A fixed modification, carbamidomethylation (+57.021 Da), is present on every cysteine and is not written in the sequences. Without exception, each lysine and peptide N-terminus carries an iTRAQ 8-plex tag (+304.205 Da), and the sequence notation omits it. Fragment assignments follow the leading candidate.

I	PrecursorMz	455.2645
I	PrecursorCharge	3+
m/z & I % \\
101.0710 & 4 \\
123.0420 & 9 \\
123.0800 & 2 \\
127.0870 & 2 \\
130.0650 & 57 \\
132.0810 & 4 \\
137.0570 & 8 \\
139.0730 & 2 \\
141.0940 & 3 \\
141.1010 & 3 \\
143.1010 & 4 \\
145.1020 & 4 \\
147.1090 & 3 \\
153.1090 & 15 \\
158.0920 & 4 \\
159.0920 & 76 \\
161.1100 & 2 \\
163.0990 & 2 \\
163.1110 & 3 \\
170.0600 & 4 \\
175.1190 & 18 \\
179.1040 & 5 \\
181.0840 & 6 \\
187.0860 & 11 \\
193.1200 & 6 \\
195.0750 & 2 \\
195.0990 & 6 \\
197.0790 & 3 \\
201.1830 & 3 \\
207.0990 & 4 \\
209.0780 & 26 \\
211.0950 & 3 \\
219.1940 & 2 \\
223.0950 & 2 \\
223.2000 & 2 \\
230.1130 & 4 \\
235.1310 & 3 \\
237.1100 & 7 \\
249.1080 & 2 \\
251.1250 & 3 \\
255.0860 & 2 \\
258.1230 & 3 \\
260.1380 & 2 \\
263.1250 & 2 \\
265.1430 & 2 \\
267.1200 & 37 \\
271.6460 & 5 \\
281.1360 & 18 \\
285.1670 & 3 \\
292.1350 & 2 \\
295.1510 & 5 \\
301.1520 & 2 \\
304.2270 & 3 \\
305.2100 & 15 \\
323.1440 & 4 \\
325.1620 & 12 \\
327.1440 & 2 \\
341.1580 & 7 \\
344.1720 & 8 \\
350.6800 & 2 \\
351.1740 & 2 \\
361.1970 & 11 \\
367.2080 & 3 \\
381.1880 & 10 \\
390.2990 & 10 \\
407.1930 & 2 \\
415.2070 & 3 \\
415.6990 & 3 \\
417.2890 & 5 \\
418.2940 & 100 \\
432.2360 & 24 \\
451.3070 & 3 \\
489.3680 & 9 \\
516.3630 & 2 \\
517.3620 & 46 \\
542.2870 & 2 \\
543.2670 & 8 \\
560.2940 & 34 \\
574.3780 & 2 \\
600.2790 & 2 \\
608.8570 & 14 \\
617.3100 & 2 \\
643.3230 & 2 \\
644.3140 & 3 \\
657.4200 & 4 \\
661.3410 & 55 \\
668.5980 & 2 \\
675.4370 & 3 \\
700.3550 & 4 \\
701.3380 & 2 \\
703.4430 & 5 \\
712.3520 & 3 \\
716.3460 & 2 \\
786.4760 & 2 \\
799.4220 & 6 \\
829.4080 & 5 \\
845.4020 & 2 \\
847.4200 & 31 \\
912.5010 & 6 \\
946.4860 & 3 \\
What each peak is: 175.1190 = y1 +R | 361.1970 = y2 +W | 432.2360 = y3 +A | 560.2940 = y4 +Q | 661.3410 = y5 +T | 847.4200 = y6 +W | 946.4860 = y7 +V | 418.2940 = b1 +L | 517.3620 = b2 +V | 703.4430 = b3 +W | 158.0920 = y1-NH3 | 344.1720 = y2-NH3 | 415.2070 = y3-NH3 | 543.2670 = y4-NH3 | 643.3230 = y5-H2O | 644.3140 = y5-NH3 | 829.4080 = y6-H2O | 415.6990 = y6-NH3(2+) | 786.4760 = b4-H2O | 390.2990 = a1 | 489.3680 = a2 | 230.1130 = int TQ | 258.1230 = int AW | 301.1520 = int TQA | 101.0710 = Q immonium | 159.0920 = W immonium | 305.2100 = whole tag
Proposed peptides:
  LVWTQAWR, 0.99
PTMs: only the fixed ones; Molecular formula: C58[13C]7H98N17[15N]O14; Monoisotopic mass: 1362.7715 Da; Precursor mass error: +0.1 ppm; Explained intensity: 54%; Bond coverage: 7 of 7; Source protein: Large ribosomal subunit protein eL24-related N-terminal domain-containing protein (PHATRDRAFT_19152, B7FUP5); Position in protein: 51-58; Species: Phaeodactylum tricornutum; Stretches of unproven order: none

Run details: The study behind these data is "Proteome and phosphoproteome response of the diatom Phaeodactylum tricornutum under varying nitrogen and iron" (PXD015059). The sample originates from Phaeodactylum tricornutum. Sample details: material: cells. Peptides were produced with trypsin as the protease. Run on LTQ Orbitrap Velos.